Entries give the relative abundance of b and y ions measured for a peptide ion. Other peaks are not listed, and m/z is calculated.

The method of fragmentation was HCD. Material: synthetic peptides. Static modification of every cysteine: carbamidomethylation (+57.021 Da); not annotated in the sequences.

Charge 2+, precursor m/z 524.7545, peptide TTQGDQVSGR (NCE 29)
m/z 203.103 (I 38) <b2>
m/z 319.172 (I 40) <y3>
m/z 423.707 (I 16) <y8²⁺>
m/z 474.231 (I 11) <y9²⁺>
m/z 546.299 (I 14) <y5>
m/z 718.348 (I 100) <y7>
m/z 846.406 (I 66) <y8>

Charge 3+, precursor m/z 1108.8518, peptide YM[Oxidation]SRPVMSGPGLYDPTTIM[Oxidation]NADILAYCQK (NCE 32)
m/z 147.113 (I 17) <y1>
m/z 275.171 (I 20) <y2>
m/z 435.202 (I 76) <y3>
m/z 554.239 (I 29) <b4>
m/z 598.265 (I 100) <y4>
m/z 646.810 (I 28) <b12²⁺>
m/z 669.302 (I 78) <y5>
m/z 728.342 (I 19) <b13²⁺>
m/z 750.360 (I 39) <b6>
m/z 782.387 (I 88) <y6>
m/z 877.926 (I 19) <y15²⁺>
m/z 881.401 (I 34) <b7>
m/z 895.471 (I 42) <y7>
m/z 968.433 (I 26) <b8>
m/z 1010.498 (I 46) <y8>
m/z 1025.454 (I 49) <b9>
m/z 1081.535 (I 35) <y9>
m/z 1195.578 (I 44) <y10>
m/z 1292.613 (I 19) <b12>
m/z 1342.613 (I 35) <y11>
m/z 1455.676 (I 51) <b13>
m/z 1455.697 (I 51) <y12>
m/z 1507.725 (I 55) <y27²⁺>
m/z 1570.703 (I 64) <b14>

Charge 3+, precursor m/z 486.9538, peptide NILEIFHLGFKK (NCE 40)
m/z 147.113 (I 100) <y1>
m/z 228.134 (I 51) <b2>
m/z 275.208 (I 37) <y2>
m/z 365.224 (I 42) <y6²⁺>
m/z 422.276 (I 10) <y3>
m/z 438.758 (I 30) <y7²⁺>
m/z 479.298 (I 82) <y4>
m/z 495.300 (I 17) <y8²⁺>
m/z 559.821 (I 31) <y9²⁺>
m/z 583.345 (I 23) <b5>
m/z 592.382 (I 92) <y5>
m/z 616.364 (I 29) <y10²⁺>
m/z 729.441 (I 77) <y6>
m/z 876.509 (I 76) <y7>
m/z 989.593 (I 37) <y8>
m/z 1118.636 (I 22) <y9>

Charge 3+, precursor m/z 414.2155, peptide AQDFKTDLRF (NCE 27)
m/z 166.086 (I 60) <y1>
m/z 200.103 (I 32) <b2>
m/z 315.130 (I 8) <b3>
m/z 322.187 (I 9) <y2>
m/z 326.177 (I 3) <y5²⁺>
m/z 390.224 (I 53) <y6²⁺>
m/z 435.271 (I 89) <y3>
m/z 463.758 (I 65) <y7²⁺>
m/z 521.272 (I 100) <y8²⁺>
m/z 550.298 (I 39) <y4>
m/z 585.301 (I 29) <y9²⁺>
m/z 651.346 (I 99) <y5>
m/z 779.441 (I 29) <y6>
m/z 926.509 (I 6) <y7>

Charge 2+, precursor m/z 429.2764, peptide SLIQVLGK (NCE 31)
m/z 147.113 (I 7) <y1>
m/z 201.123 (I 46) <b2>
m/z 204.134 (I 26) <y2>
m/z 314.207 (I 3) <b3>
m/z 317.218 (I 37) <y3>
m/z 329.218 (I 9) <y6²⁺>
m/z 416.287 (I 33) <y4>
m/z 442.266 (I 2) <b4>
m/z 541.334 (I 1) <b5>
m/z 544.345 (I 42) <y5>
m/z 657.429 (I 100) <y6>
m/z 770.513 (I 3) <y7>

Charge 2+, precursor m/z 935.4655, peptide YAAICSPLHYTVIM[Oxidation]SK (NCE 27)
m/z 147.113 (I 4) <y1>
m/z 234.145 (I 19) <y2>
m/z 235.108 (I 36) <b2>
m/z 306.145 (I 100) <b3>
m/z 381.180 (I 33) <y3>
m/z 419.229 (I 20) <b4>
m/z 494.264 (I 20) <y4>
m/z 497.755 (I 11) <y8²⁺>
m/z 593.333 (I 8) <y5>
m/z 646.339 (I 11) <y11²⁺>
m/z 694.380 (I 24) <y6>
m/z 726.355 (I 39) <y12²⁺>
m/z 782.897 (I 40) <y13²⁺>
m/z 818.415 (I 68) <y14²⁺>
m/z 853.934 (I 15) <y15²⁺>
m/z 857.444 (I 23) <y7>
m/z 994.503 (I 23) <y8>
m/z 1013.487 (I 25) <b9>
m/z 1176.551 (I 14) <b10>
m/z 1204.639 (I 63) <y10>
m/z 1277.598 (I 12) <b11>
m/z 1291.672 (I 47) <y11>
m/z 1376.667 (I 31) <b12>
m/z 1451.702 (I 70) <y12>
m/z 1489.751 (I 38) <b13>
m/z 1636.786 (I 15) <b14>

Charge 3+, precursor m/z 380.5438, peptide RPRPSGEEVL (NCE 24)
m/z 132.102 (I 19) <y1>
m/z 231.170 (I 1) <y2>
m/z 254.161 (I 1) <b2>
m/z 326.188 (I 1) <b6²⁺>
m/z 390.709 (I 6) <b7²⁺>
m/z 455.230 (I 100) <b8²⁺>
m/z 504.765 (I 58) <b9²⁺>
m/z 909.454 (I 2) <b8>